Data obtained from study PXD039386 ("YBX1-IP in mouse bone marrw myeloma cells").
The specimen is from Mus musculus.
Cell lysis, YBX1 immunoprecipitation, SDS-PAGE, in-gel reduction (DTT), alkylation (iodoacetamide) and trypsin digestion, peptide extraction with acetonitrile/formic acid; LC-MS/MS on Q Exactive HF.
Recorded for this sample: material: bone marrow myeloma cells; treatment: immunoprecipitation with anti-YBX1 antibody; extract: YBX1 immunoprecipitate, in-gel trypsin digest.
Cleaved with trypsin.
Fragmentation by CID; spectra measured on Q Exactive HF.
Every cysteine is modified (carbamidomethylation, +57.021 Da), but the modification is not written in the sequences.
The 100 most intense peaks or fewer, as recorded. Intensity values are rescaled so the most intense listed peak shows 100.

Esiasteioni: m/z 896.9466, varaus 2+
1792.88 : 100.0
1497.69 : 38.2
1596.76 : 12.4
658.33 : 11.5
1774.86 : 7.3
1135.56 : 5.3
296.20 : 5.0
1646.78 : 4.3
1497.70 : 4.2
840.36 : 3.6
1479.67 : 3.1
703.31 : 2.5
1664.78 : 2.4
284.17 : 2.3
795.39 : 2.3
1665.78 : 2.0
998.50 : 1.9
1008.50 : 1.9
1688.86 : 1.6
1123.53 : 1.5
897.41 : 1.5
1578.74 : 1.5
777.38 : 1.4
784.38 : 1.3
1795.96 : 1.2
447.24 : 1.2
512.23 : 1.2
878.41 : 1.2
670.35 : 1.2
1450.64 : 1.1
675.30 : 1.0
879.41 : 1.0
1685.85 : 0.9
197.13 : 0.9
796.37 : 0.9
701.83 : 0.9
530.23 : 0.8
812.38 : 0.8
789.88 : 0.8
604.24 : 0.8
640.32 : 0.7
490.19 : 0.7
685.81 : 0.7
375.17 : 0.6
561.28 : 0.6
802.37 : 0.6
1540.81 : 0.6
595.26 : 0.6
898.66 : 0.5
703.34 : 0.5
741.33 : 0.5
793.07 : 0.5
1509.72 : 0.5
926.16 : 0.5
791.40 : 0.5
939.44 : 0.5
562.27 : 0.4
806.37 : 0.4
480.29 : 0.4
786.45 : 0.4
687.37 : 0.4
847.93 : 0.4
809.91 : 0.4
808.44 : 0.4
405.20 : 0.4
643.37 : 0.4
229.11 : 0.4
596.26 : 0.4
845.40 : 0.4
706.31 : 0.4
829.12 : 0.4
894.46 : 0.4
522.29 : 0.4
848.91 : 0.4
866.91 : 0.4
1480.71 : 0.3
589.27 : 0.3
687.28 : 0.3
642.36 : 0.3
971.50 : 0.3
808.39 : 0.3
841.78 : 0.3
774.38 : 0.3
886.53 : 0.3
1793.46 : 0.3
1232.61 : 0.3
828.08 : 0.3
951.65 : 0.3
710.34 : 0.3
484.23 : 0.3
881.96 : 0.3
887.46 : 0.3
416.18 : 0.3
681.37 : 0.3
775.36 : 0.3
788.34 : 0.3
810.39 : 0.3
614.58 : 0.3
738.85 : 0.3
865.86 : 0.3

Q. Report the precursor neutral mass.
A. Applying (m/z − 1.00728) × 2 yields 1791.879 Da.

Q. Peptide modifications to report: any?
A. None.

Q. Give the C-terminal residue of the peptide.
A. K, lysine.

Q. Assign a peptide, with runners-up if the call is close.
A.
1) PVVPNYDNVHPNYHK | 0.99

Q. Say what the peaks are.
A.
| m/z | ion |
|---|---|
| 284.17 | y2 |
| 447.24 | y3 |
| 561.28 | y4 |
| 658.33 | y5 |
| 795.39 | y6 |
| 894.46 | y7 |
| 1008.50 | y8 |
| 1123.53 | y9 |
| 562.27 | y9²⁺ |
| 1497.69 | y12 |
| 1596.76 | y13 |
| 197.13 | b2 |
| 296.20 | b3 |
| 670.35 | b6 |
| 998.50 | b9 |
| 1135.56 | b10 |
| 1232.61 | b11 |
| 1509.72 | b13 |
| 1646.78 | b14 |
| 1479.67 | y12-H2O |
| 1578.74 | y13-H2O |
| 789.88 | y13-H2O²⁺ |
| 642.36 | a6 |
| 1792.88 | precursor |
| 375.17 | int(PNY) |
| 490.19 | int(PNYD) |
| 512.23 | int(HPNY) |
| 604.24 | int(PNYDN) |
| 703.31 | int(PNYDNV) |

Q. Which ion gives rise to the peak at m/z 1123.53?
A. Ion y9 is the peak at m/z 1123.53: the last 9 residues (DNVHPNYHK), charge 1+.